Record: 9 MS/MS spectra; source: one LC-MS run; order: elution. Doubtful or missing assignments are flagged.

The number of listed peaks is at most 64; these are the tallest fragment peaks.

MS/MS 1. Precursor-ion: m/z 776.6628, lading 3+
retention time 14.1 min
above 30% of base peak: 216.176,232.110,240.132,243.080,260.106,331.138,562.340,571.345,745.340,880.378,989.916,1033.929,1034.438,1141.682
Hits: {"VC(+57.02)AC(+57.02)GTDQKLQENGSSC(+57.02)HKM(+15.99) picked at isotope +2": "weak"}
Annotation: 1033.929 = y18(2+) | 260.106 = b2 | 331.138 = b3 | 989.916 = y17-NH3(2+) | 232.110 = a2 | 1034.438 = y18(2+) isotope

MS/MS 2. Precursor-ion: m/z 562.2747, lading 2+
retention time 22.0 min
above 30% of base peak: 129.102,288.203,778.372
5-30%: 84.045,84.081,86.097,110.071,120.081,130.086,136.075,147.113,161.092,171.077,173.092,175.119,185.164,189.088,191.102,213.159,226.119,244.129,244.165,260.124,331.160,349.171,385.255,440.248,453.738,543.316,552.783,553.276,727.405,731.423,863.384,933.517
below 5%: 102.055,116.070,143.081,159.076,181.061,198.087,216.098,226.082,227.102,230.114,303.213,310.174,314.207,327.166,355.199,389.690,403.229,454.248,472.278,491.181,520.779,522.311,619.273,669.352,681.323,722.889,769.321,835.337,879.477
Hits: {"TDKPYDDIR picked at isotope +1": "very strong"}
Intensity explained: 35%
Annotation: 175.119 = y1 | 288.203 = y2 | 403.229 = y3 | 681.323 = y5 | 778.372 = y6 | 389.690 = y6(2+) | 453.738 = y7(2+) | 835.337 = b7 | 327.166 = b3-H2O | 189.088 = a2 | 491.181 = internal PYDD | 84.081 = imm. K-NH3 | 86.097 = imm. L/I | 136.075 = imm. Y

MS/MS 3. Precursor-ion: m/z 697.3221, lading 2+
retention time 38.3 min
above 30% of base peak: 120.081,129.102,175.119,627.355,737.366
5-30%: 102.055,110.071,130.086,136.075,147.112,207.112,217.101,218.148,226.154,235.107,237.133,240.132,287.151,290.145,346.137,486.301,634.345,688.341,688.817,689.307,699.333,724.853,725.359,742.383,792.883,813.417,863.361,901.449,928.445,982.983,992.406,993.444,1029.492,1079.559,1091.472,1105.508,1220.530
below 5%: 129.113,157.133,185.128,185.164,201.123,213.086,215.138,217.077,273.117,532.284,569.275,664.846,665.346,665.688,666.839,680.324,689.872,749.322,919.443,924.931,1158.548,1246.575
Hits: {"FSETDADPVNAAR picked at isotope +1": "very strong"}
Intensity explained: 34%
Annotation: 175.119 = y1 | 627.355 = y6 | 742.383 = y7 | 813.417 = y8 | 928.445 = y9 | 1029.492 = y10 | 235.107 = b2 | 725.359 = y7-NH3 | 346.137 = b3-H2O | 207.112 = a2 | 102.055 = imm. E | 120.081 = imm. F | 129.113 = imm. R

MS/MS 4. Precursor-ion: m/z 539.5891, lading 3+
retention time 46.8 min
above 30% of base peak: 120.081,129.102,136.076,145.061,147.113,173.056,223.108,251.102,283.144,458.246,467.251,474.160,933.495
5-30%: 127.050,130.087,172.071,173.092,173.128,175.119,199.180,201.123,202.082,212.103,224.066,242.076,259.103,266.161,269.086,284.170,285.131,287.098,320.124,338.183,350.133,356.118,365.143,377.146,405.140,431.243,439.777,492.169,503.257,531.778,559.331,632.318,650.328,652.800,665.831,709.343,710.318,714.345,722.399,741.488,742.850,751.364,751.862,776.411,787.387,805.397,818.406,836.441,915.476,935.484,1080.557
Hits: {"N(+0.98)GNSYFPNYKFHK": "strong", "NGN(+0.98)SYFPNYKFHK": "very weak"}
These differ only in where the modification sits.
Intensity explained: 68%
Annotation, taking the likeliest candidate: 147.113 = y1 | 284.170 = y2 | 431.243 = y3 | 559.331 = y4 | 722.399 = y5 | 836.441 = y6 | 933.495 = y7 | 467.251 = y7(2+) | 1080.557 = y8 | 665.831 = y10(2+) | 751.364 = y12(2+) | 173.056 = b2 | 287.098 = b3 | 129.102 = y1-H2O | 130.087 = y1-NH3 | 266.161 = y2-H2O | 714.345 = y11-NH3(2+) | 742.850 = y12-NH3(2+) | 269.086 = b3-H2O | 356.118 = b4-H2O | 145.061 = a2 | 259.103 = a3 | 172.071 = internal GN | 202.082 = internal NS | 212.103 = internal PN | 223.108 = internal SY-CO | 251.102 = internal SY | 365.143 = internal NSY | 650.328 = internal PNYKF | 787.387 = internal PNYKFH | 120.081 = imm. F | 136.076 = imm. Y | 751.862 = y12(2+) isotope

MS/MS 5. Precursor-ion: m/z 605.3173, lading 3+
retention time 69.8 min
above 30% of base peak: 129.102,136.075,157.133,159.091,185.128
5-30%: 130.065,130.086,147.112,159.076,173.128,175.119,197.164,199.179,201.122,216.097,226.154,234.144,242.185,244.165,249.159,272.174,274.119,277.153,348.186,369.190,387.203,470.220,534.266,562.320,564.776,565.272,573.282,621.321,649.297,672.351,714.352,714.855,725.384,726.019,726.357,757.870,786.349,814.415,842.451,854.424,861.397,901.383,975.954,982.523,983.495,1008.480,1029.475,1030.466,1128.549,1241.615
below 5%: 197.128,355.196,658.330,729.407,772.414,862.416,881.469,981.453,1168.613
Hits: {"ALLSWLVKDHDWNSK picked at isotope +2": "strong"}
Intensity explained: 55%
Annotation: 147.112 = y1 | 234.144 = y2 | 348.186 = y3 | 534.266 = y4 | 649.297 = y5 | 786.349 = y6 | 901.383 = y7 | 1029.475 = y8 | 1128.549 = y9 | 564.776 = y9(2+) | 1241.615 = y10 | 621.321 = y10(2+) | 714.352 = y11(2+) | 757.870 = y12(2+) | 814.415 = y13(2+) | 185.128 = b2 | 129.102 = y1-H2O | 130.086 = y1-NH3 | 157.133 = a2 | 369.190 = internal LSW-H2O | 387.203 = internal LSW | 159.091 = imm. W | 714.855 = y11(2+) isotope

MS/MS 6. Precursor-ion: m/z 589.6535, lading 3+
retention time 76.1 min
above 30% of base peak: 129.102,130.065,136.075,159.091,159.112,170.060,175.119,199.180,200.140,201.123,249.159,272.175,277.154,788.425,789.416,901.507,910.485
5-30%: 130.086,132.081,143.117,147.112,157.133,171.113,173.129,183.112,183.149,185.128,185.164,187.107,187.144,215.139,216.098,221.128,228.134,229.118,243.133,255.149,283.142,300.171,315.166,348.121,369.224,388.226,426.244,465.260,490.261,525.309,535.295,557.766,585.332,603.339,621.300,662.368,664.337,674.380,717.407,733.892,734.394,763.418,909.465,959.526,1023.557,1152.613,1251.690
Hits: {"WLSQVEIFTHVGPPR picked at isotope +1": "very strong"}
Intensity explained: 26%
Annotation: 175.119 = y1 | 272.175 = y2 | 369.224 = y3 | 426.244 = y4 | 525.309 = y5 | 662.368 = y6 | 763.418 = y7 | 910.485 = y8 | 1023.557 = y9 | 1152.613 = y10 | 1251.690 = y11 | 733.892 = y13(2+) | 300.171 = b2 | 255.149 = y2-NH3 | 315.166 = internal SQV | 159.091 = imm. W | 734.394 = y13(2+) isotope

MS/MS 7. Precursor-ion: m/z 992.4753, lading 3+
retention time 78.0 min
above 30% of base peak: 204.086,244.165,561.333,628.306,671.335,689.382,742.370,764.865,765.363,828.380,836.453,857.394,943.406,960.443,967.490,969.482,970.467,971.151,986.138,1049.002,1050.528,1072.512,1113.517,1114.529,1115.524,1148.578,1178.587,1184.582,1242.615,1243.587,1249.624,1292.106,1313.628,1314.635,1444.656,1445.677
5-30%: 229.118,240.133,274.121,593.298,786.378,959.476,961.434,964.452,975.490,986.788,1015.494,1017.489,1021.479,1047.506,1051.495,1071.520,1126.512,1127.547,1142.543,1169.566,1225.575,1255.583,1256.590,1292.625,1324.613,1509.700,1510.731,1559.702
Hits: {"RVEQDAEDKITQDMAQM(+15.99)MFQTATLR picked at isotope +3": "strong", "RVEQDAEDKITQDMAQMM(+15.99)FQTATLR picked at isotope +3": "very weak"}
These differ only in where the modification sits.
Intensity explained: 45%
Annotation, taking the likeliest candidate: 561.333 = y5 | 689.382 = y6 | 836.453 = y7 | 967.490 = y8 | 1114.529 = y9 | 1242.615 = y10 | 1313.628 = y11 | 1444.656 = y12 | 1559.702 = y13 | 1015.494 = y17(2+) | 628.306 = b5 | 828.380 = b7 | 943.406 = b8 | 1071.520 = b9 | 1184.582 = b10 | 764.865 = b13(2+) | 1050.528 = y9-CH4SO | 1178.587 = y10-CH4SO | 1225.575 = y10-NH3 | 1249.624 = y11-CH4SO | 1510.731 = b13-H2O | 857.394 = b15-NH3(2+) | 765.363 = b13(2+) isotope | 1115.524 = y9 isotope | 1314.635 = y11 isotope

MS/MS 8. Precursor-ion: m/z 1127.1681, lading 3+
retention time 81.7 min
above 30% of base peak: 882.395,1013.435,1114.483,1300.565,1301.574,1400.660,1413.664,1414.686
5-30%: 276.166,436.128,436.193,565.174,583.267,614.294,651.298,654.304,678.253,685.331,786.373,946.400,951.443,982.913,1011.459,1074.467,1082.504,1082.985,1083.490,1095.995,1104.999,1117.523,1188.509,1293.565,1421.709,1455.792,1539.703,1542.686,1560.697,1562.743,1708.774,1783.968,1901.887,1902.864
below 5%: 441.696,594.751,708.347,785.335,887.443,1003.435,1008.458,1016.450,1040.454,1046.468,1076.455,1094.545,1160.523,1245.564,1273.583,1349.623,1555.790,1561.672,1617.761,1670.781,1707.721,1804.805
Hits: {"YIEHAATC(+57.02)GANIVC(+57.02)M(+15.99)QELWTMPMAFC(+57.02)TR picked at isotope +2": "very strong"}
Intensity explained: 67%
Annotation: 276.166 = y2 | 436.193 = y3 | 583.267 = y4 | 654.304 = y5 | 785.335 = y6 | 882.395 = y7 | 441.696 = y7(2+) | 1013.435 = y8 | 1114.483 = y9 | 1300.565 = y10 | 1413.664 = y11 | 1542.686 = y12 | 614.294 = b5 | 685.331 = b6 | 786.373 = b7 | 946.400 = b8 | 1003.435 = b9 | 1074.467 = b10 | 1188.509 = b11 | 594.751 = b11(2+) | 1301.574 = b12 | 651.298 = b12(2+) | 1400.660 = b13 | 1560.697 = b14 | 1707.721 = b15 | 982.913 = b17(2+) | 1046.468 = a10 | 436.128 = internal C(+57.02)M(+15.99)Q | 565.174 = internal C(+57.02)M(+15.99)QE

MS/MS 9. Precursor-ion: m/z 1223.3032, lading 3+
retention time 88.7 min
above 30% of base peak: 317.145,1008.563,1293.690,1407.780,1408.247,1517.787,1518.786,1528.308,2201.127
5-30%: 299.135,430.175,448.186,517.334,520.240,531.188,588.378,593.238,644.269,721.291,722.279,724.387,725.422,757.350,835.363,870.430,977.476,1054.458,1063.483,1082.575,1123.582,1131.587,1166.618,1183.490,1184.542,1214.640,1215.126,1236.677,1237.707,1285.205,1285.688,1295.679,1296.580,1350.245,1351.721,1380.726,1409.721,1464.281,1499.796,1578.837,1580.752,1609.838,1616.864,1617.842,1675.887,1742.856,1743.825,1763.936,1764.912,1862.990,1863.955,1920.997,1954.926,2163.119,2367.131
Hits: {"TNTMYGALDLPNIVSNVVFVHGSIDPWHALGVTK picked at isotope +2": "very strong"}
Intensity explained: 55%
Annotation: 517.334 = y5 | 588.378 = y6 | 725.422 = y7 | 1008.563 = y9 | 1123.582 = y10 | 1236.677 = y11 | 1380.726 = y13 | 1517.787 = y14 | 1616.864 = y15 | 1763.936 = y16 | 1862.990 = y17 | 2163.119 = y20 | 1131.587 = y21(2+) | 1293.690 = y24(2+) | 1350.245 = y25(2+) | 1464.281 = y27(2+) | 1499.796 = y28(2+) | 1528.308 = y29(2+) | 1609.838 = y30(2+) | 317.145 = b3 | 448.186 = b4 | 1285.205 = y24-NH3(2+) | 299.135 = b3-H2O | 430.175 = b4-H2O | 593.238 = b5-H2O | 721.291 = b7-H2O | 722.279 = b7-NH3 | 835.363 = b8-NH3 | 1063.483 = b10-NH3 | 1518.786 = y14 isotope

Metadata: Biological source: Nasonia vitripennis. Protein cleavage by trypsin. Mass spectrometer: Q Exactive HF.